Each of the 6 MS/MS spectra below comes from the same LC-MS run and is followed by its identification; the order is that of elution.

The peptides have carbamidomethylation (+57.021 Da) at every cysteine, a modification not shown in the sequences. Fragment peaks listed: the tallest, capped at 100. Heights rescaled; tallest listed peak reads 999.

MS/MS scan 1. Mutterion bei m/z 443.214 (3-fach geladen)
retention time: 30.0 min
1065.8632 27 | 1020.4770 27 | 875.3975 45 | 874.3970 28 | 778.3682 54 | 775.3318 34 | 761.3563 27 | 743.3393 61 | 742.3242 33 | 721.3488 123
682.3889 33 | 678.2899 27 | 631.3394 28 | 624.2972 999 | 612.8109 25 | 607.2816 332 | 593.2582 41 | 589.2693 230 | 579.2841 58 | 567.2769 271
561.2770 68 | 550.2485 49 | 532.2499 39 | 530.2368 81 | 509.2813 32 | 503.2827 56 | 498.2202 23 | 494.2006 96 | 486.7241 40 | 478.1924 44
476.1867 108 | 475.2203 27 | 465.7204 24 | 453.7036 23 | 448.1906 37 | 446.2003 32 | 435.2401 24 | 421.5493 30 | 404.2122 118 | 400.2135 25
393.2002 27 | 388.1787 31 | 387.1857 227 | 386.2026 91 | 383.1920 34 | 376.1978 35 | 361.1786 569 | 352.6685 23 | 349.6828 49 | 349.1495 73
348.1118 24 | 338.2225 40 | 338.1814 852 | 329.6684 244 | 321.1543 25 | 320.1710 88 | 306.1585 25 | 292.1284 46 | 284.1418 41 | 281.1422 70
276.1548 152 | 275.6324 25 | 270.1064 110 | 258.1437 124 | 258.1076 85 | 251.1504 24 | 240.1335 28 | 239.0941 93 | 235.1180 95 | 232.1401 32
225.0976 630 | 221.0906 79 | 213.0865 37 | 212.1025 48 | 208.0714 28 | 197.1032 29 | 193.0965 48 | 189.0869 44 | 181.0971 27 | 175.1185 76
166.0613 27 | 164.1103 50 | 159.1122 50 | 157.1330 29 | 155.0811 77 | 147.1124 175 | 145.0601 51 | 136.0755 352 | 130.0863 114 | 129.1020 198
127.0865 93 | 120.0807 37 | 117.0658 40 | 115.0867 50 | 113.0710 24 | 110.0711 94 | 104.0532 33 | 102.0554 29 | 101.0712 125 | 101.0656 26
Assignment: SHIPDGPGYQEK [99%]
Elemental formula: C58H86N16O20
Backbone bonds with an ion: 9 of 11
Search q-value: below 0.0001
Observed mass: 1326.620 Da
Residues the ladder does not order: S1-H2, P4-D5
Ions assigned: y1 +K = 147.1124, y2 +E = 276.1548, y3 +Q = 404.2122, y4 +Y = 567.2769, y4 2+ = 284.1418, y5 +G = 624.2972, y6 +P = 721.3488, y6 2+ = 361.1786, y7 +G = 778.3682, b2 +SH = 225.0976, b3 +I = 338.1814, b5 2+ +PD = 275.6324, b6 +G = 607.2816, b7 2+ +P = 352.6685, b8 +G = 761.3563, y1-H2O = 129.1020, y1-NH3 = 130.0863, y2-H2O = 258.1437, y3-H2O = 386.2026, y3-NH3 = 387.1857, y4-NH3 = 550.2485, y9-H2O 2+ = 486.7241, b3-H2O = 320.1710, b5-H2O = 532.2499, b6-H2O = 589.2693, b8-H2O = 743.3393, b9-H2O 2+ = 453.7036, a2 = 197.1032, a6 = 579.2841, internal GP-CO = 127.0865, internal GP = 155.0811, internal GY-CO = 193.0965, internal GPG = 212.1025, internal PD = 213.0865, internal GY = 221.0906, internal HI = 251.1504, internal QE = 258.1076, internal PDG = 270.1064, internal YQ = 292.1284, internal GYQ = 349.1495, internal IPDG = 383.1920, internal PGYQ = 446.2003, internal GYQE = 478.1924, Imm-Q = 101.0712, Imm-E = 102.0554, Imm-H = 110.0711, Imm-Y = 136.0755

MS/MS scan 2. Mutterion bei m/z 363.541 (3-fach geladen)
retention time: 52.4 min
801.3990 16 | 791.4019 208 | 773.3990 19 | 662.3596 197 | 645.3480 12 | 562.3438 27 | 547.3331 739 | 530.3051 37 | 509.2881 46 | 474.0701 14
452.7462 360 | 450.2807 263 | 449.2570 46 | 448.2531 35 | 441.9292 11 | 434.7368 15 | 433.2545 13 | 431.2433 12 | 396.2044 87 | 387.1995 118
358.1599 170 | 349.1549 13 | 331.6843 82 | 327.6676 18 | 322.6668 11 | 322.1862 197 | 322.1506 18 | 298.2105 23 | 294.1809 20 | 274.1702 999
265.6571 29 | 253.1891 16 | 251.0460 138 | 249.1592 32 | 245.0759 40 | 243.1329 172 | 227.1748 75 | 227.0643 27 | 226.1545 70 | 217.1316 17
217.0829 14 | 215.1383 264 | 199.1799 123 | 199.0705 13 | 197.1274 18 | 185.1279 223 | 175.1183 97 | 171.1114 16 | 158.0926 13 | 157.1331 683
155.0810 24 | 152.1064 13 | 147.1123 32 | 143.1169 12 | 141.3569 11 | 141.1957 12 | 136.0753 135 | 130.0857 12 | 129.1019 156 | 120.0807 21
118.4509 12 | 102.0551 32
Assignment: ALLEDPKFR [99%]
Elemental formula: C50H81N13O14
Backbone bonds with an ion: 8 of 8
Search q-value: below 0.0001
Observed mass: 1087.601 Da
Residues the ladder does not order: none
Ions assigned: y1 +R = 175.1183, y2 +F = 322.1862, y3 +K = 450.2807, y4 +P = 547.3331, y4 2+ = 274.1702, y5 +D = 662.3596, y5 2+ = 331.6843, y6 +E = 791.4019, y6 2+ = 396.2044, y7 2+ +L = 452.7462, y8 2+ +L = 509.2881, b2 +AL = 185.1279, b3 +L = 298.2105, y1-NH3 = 158.0926, y3-NH3 = 433.2545, y3-NH3 2+ = 217.1316, y4-NH3 = 530.3051, y4-NH3 2+ = 265.6571, y6-H2O 2+ = 387.1995, a2 = 157.1331, internal LL-CO = 199.1799, internal LE-CO = 215.1383, internal ED-CO = 217.0829, internal PK = 226.1545, internal ED-H2O = 227.0643, internal LL = 227.1748, internal LE = 243.1329, internal ED = 245.0759, internal LED = 358.1599, Imm-E = 102.0551, Imm-F = 120.0807

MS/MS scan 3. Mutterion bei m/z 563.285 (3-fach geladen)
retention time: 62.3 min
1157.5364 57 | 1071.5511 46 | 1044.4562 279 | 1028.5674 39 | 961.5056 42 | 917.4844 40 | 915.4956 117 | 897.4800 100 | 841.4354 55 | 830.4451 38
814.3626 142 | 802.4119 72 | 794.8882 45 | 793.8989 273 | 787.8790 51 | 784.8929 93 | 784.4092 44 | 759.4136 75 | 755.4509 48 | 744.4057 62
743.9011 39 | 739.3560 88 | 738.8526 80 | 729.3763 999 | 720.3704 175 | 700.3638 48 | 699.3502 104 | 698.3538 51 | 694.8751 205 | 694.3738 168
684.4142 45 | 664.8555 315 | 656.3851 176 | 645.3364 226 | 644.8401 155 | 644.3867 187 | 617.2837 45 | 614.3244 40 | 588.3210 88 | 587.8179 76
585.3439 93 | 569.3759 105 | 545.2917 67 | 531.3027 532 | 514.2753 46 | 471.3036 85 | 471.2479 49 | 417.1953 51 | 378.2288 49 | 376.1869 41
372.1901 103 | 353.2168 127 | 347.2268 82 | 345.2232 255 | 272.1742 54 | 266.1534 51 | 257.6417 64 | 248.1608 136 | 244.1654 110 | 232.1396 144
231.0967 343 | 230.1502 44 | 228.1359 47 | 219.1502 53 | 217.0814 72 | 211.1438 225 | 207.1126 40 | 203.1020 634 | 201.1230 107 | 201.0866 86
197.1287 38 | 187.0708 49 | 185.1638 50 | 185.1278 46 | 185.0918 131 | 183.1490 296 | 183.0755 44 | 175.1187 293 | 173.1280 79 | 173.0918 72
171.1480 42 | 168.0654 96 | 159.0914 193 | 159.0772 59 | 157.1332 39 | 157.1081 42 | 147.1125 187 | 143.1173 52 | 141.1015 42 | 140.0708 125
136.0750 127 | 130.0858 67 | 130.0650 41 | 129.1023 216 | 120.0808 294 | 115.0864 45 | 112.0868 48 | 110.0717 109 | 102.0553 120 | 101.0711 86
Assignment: TEETRGPSADIWIGR [99%]
Elemental formula: C72H114N22O25
Backbone bonds with an ion: 13 of 14
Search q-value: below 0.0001
Observed mass: 1686.833 Da
Residues the ladder does not order: G6-P7
Ions assigned: y1 +R = 175.1187, y2 +G = 232.1396, y3 +I = 345.2232, y4 +W = 531.3027, y4 2+ = 266.1534, y5 +I = 644.3867, y6 +D = 759.4136, y7 +A = 830.4451, y8 +S = 917.4844, y10 +GP = 1071.5511, y11 2+ +R = 614.3244, y12 2+ +T = 664.8555, y13 2+ +E = 729.3763, y14 2+ +E = 793.8989, b2 +TE = 231.0967, b5 +ETR = 617.2837, b10 = 1044.4562, b11 +I = 1157.5364, y1-H2O = 157.1081, y4-NH3 = 514.2753, y4-NH3 2+ = 257.6417, y13-H2O 2+ = 720.3704, y14-H2O 2+ = 784.8929, a2 = 203.1020, internal SA = 159.0772, internal PS = 185.0918, internal AD = 187.0708, Imm-E = 102.0553, Imm-R-NH3 = 112.0868, Imm-W = 159.0914

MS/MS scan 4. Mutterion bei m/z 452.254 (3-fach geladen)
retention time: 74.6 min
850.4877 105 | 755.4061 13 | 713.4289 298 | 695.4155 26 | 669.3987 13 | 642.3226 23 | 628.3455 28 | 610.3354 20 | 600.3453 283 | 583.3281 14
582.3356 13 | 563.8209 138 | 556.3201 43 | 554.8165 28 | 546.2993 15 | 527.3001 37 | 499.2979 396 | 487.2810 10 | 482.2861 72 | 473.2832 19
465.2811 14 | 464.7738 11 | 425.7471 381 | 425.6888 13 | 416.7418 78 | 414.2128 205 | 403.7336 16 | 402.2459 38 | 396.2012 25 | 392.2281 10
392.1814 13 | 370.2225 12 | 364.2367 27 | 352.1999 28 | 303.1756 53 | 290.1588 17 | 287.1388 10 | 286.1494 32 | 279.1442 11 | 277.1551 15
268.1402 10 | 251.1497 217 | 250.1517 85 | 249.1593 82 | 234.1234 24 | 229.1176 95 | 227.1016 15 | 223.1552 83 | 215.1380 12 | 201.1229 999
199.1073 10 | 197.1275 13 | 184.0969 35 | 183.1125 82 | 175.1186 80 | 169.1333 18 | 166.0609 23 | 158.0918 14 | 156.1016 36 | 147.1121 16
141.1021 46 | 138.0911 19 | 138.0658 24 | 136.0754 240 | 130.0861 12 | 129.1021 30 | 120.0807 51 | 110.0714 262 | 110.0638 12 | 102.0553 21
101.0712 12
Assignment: DLYLHLTPVQR [99%]
Elemental formula: C62H99N17O17
Backbone bonds with an ion: 9 of 10
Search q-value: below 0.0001
Protein's organism: Marchantia polymorpha
Observed mass: 1353.740 Da
Residues the ladder does not order: D1-L2
Ions assigned: y1 +R = 175.1186, y2 +Q = 303.1756, y3 +V = 402.2459, y4 +P = 499.2979, y4 2+ = 250.1517, y5 +T = 600.3453, y6 +L = 713.4289, y7 +H = 850.4877, y7 2+ = 425.7471, y8 2+ +L = 482.2861, y9 2+ +Y = 563.8209, b2 +DL = 229.1176, b3 +Y = 392.1814, b5 +LH = 642.3226, b6 +L = 755.4061, y1-NH3 = 158.0918, y2-NH3 = 286.1494, y5-H2O = 582.3356, y6-H2O = 695.4155, y7-H2O 2+ = 416.7418, y8-H2O 2+ = 473.2832, y9-H2O 2+ = 554.8165, a2 = 201.1229, internal PV-CO = 169.1333, internal PV = 197.1275, internal TP = 199.1073, internal LT = 215.1380, internal LH-CO = 223.1552, internal LY-CO = 249.1593, internal LH = 251.1497, internal LY = 277.1551, internal HLT = 352.1999, internal LHL = 364.2367, internal YLH = 414.2128, internal LHLT = 465.2811, internal LYLH = 527.3001, Imm-Q = 101.0712, Imm-H = 110.0714, Imm-Y = 136.0754

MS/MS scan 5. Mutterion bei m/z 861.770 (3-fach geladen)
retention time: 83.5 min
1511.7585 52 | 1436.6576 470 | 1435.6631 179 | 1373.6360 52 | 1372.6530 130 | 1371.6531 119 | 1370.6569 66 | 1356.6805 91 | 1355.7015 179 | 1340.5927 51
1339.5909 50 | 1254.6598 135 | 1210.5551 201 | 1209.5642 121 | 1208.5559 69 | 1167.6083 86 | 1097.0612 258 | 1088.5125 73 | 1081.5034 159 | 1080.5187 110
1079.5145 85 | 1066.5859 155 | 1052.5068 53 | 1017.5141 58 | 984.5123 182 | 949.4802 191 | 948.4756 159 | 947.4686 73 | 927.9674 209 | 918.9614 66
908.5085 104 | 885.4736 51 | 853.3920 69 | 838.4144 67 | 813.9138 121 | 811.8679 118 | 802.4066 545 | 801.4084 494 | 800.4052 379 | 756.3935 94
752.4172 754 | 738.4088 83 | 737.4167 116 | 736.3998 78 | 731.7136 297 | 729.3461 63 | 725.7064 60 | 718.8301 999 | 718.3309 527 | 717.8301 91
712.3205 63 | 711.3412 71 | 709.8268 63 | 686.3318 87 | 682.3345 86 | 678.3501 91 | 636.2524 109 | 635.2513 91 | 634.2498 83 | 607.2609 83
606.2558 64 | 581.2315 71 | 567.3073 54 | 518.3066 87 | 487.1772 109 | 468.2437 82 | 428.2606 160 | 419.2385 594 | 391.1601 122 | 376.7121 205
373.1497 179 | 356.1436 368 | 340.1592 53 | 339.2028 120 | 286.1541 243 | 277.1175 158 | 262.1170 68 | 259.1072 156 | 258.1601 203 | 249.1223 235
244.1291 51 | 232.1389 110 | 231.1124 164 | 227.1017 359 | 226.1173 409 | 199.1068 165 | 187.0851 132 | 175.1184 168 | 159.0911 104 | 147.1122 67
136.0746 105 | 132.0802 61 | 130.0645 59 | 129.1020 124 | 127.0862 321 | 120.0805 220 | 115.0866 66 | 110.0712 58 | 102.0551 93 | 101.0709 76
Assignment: EFNPQIEVDGVTSTGTGVPHVPFR [99%]
Elemental formula: C115H175N31O37
Backbone bonds with an ion: 14 of 23
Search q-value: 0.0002
Observed mass: 2582.288 Da
Residues the ladder does not order: E1-F2, P4-Q5, E7-V8, G10-V11, S13-T14, G15-T16, G17-V18, P19-H20, P22-F23
Ions assigned: y1 +R = 175.1184, y3 +PF = 419.2385, y4 +V = 518.3066, y6 +PH = 752.4172, y6 2+ = 376.7121, y8 +GV = 908.5085, y10 +GT = 1066.5859, y12 +ST = 1254.6598, y13 +T = 1355.7015, y13 2+ = 678.3501, y15 2+ +GV = 756.3935, y16 2+ +D = 813.9138, y18 2+ +EV = 927.9674, y19 2+ +I = 984.5123, y21 2+ +PQ = 1097.0612, y21 3+ = 731.7136, b2 +EF = 277.1175, b3 +N = 391.1601, b6 +PQI = 729.3461, y18-H2O 2+ = 918.9614, b2-H2O = 259.1072, b3-H2O = 373.1497, b6-H2O = 711.3412, b6-NH3 = 712.3205, b11-H2O = 1210.5551, a1 = 102.0551, a2 = 249.1223, internal PQI = 339.2028, internal NPQ = 340.1592, internal PQIE = 468.2437, internal PQIEV = 567.3073, internal PQIEVD = 682.3345, Imm-Q = 101.0709, Imm-H = 110.0712, Imm-F = 120.0805

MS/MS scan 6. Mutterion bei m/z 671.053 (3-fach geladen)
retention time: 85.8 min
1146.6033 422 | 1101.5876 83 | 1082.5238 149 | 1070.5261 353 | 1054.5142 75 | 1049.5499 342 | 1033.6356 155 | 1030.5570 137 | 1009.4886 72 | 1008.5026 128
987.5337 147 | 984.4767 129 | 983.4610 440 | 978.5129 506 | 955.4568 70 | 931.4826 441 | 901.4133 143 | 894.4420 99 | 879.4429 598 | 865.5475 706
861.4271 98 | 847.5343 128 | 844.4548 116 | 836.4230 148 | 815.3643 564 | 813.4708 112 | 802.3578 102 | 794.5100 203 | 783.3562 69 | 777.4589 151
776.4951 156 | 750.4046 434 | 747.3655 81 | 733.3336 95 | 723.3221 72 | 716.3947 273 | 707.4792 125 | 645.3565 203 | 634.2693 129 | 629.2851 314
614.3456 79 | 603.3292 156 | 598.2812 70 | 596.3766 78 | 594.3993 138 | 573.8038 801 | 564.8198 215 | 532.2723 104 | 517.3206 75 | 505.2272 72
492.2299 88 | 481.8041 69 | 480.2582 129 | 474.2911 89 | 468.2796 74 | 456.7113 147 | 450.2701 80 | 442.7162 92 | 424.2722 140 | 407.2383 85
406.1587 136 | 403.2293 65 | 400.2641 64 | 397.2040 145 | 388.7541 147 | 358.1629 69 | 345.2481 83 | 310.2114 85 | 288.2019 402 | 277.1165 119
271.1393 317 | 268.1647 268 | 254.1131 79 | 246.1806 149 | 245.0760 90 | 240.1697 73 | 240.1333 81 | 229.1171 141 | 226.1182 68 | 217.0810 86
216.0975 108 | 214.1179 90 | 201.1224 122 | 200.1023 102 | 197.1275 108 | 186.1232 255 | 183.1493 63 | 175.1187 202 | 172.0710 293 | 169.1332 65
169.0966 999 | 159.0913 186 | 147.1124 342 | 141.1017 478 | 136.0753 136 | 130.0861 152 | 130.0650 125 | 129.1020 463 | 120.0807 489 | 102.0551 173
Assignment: VGLKPVLSAPAVEFEEVVK [99%]
Elemental formula: C94H155N21O27
Backbone bonds with an ion: 13 of 18
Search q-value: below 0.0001
Observed mass: 2010.137 Da
Residues the ladder does not order: V1-V6
Ions assigned: y1 +K = 147.1124, y2 +V = 246.1806, y3 +V = 345.2481, y4 +E = 474.2911, y5 +E = 603.3292, y6 +F = 750.4046, y7 +E = 879.4429, y8 +V = 978.5129, y9 +A = 1049.5499, y10 +P = 1146.6033, y10 2+ = 573.8038, b6 = 594.3993, b7 +L = 707.4792, b8 +S = 794.5100, b9 +A = 865.5475, b10 2+ +P = 481.8041, b11 +A = 1033.6356, b11 2+ = 517.3206, y1-NH3 = 130.0861, y7-H2O = 861.4271, b8-H2O = 776.4951, b8-H2O 2+ = 388.7541, b9-H2O = 847.5343, b9-H2O 2+ = 424.2722, a2 = 129.1020, internal APA = 240.1333, internal PAV = 268.1647, internal PVL = 310.2114, internal EEV = 358.1629, internal PAVE = 397.2040, internal EFE = 406.1587, internal PVLSA = 468.2796, internal VEFE = 505.2272, Imm-E = 102.0551, Imm-F = 120.0807
Likely also present: RVEEDWPAVSQALEDIR/3 at m/z 671.67, with y1 = 175.1187, y2 = 288.2019, y3 = 403.2293, y4 = 532.2723, b5 = 629.2851, y5 = 645.3565, y6 = 716.3947, b6 = 815.3643, y7 = 844.4548, y8 = 931.4826, b8 = 983.4610, b9 = 1082.5238, y10 = 1101.5876

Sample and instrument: Biological source: Marchantia polymorpha. Sample details: run type: fraction series; material: thallus with rhizoids; pooled conditions: Tak-1, Tak-2, Mpfer-1, Mpmri-1; extract: strong cation exchange fractionation; fraction: SCX fraction 8. Digested with trypsin. Measured on Q Exactive Plus (HCD).